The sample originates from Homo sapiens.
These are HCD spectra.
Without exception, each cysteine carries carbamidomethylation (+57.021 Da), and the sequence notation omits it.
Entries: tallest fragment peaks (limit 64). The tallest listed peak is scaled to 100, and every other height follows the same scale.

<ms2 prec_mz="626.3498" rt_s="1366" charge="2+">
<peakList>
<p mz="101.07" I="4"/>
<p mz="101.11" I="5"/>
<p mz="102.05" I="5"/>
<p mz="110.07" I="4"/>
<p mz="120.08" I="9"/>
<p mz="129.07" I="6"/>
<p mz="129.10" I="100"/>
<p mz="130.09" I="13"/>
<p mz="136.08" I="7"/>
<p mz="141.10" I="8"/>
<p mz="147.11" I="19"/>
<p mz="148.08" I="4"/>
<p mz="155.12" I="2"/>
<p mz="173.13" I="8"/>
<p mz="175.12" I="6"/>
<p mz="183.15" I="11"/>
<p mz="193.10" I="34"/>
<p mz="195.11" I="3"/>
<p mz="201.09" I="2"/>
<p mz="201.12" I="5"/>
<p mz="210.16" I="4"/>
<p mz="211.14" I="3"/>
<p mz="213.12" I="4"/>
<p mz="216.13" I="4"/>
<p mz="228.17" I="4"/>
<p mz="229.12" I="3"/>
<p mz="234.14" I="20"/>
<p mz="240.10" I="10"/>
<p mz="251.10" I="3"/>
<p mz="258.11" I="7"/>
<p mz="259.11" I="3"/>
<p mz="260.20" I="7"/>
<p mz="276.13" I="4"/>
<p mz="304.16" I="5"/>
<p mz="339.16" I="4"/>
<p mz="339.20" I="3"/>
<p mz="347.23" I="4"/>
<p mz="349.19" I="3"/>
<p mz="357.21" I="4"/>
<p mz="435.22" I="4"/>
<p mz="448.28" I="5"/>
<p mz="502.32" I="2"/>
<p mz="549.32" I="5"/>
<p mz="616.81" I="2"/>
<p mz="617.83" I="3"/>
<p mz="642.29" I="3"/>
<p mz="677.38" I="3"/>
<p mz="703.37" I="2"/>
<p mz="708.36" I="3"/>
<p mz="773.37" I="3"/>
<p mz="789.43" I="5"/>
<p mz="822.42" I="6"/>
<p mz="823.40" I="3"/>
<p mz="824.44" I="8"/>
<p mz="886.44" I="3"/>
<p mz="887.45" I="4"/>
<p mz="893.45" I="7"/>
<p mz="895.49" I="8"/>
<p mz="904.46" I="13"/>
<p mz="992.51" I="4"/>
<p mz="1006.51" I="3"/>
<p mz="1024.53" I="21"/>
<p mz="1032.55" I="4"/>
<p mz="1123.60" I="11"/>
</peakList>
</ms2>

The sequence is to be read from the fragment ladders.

With a charge of 2+, the precursor at m/z 626.3498 amounts to 1250.685 Da as a neutral molecule.

y fragments, read from the C-terminus, starting with one water and one proton (19.018):
y1 147.11: +128.09 = K
y2 234.14: +87.03 = S
y3 347.23: +113.09 = L/I
y4 448.28: +101.05 = T
y5 549.32: +101.04 = T
y6 677.38: +128.06 = Q
y7 824.44: +147.06 = F
y8 895.49: +71.05 = A
y9 1024.53: +129.04 = E
y10 1123.60: +99.07 = V
Whole peptide (MH+) minus the last y ion: 128.09 = K

b series read N-terminus first; origin at a proton (1.007):
b2 228.17: +227.16 = a gap that could be K + V
b3 357.21: +129.04 = E
b 703.37: +346.16 = an unassigned stretch

The spectrum is assigned to KVEAFQTTISK, calculated mass 1250.687 Da. The mass differences alone cannot distinguish L from I.

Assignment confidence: 0.99
Matched peaks:
imm(Q) 101.07
a1 101.11
imm(E) 102.05
imm(F) 120.08
y1-H2O 129.10
y1-NH3 130.09
y1 147.11
b2-H2O 210.16
b2-NH3 211.14
y2-H2O 216.13
b2 228.17
y2 234.14
b3-H2O 339.20
y3 347.23
b3 357.21
y4 448.28
y5 549.32
p-NH3(2+) 617.83
y6 677.38
b6 703.37
y7 824.44
y8 895.49
y9-H2O 1006.51
y9 1024.53
y10 1123.60